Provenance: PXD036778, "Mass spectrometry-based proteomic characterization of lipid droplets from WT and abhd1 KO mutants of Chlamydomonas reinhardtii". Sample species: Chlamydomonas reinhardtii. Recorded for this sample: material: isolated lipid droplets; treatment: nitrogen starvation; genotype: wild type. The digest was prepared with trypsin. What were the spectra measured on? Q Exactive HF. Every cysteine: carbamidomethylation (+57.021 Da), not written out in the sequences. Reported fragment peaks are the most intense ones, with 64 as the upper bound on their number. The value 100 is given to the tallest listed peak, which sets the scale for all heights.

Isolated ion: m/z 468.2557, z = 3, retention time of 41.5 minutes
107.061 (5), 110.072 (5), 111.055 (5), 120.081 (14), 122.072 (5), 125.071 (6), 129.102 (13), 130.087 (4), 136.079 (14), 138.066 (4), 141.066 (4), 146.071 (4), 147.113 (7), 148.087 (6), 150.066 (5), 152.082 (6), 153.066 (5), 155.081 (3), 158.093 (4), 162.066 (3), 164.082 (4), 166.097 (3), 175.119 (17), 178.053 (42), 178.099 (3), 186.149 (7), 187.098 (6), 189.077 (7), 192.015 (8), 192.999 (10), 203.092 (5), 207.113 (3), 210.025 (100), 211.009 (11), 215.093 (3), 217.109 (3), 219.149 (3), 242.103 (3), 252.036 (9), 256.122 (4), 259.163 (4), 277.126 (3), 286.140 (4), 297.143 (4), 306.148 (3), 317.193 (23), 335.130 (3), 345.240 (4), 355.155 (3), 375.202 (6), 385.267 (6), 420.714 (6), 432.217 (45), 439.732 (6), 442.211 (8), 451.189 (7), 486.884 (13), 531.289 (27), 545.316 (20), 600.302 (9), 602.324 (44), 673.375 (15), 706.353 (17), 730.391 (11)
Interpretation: LRQFQQAVDAAR
Reliability: 0.99
Mods: none
Calculated mass: 1401.7477 Da
Matched intensity: 35%
Bonds covered: 7 of 11
Protein match: Clathrin heavy chain (CHLRE_02g101400v5, A0A2K3E2B8)
Observed mass: 1401.745 Da
Identified fragments: 175.119 y1+ | 317.193 y3+ | 432.217 y4+ | 531.289 y5+ | 602.324 y6+ | 730.391 y7+ | 545.316 b4+ | 673.375 b5+ | 158.093 y1-NH3+ | 420.714 y8-H2O++ | 286.140 internal AVD | 120.081 imm. F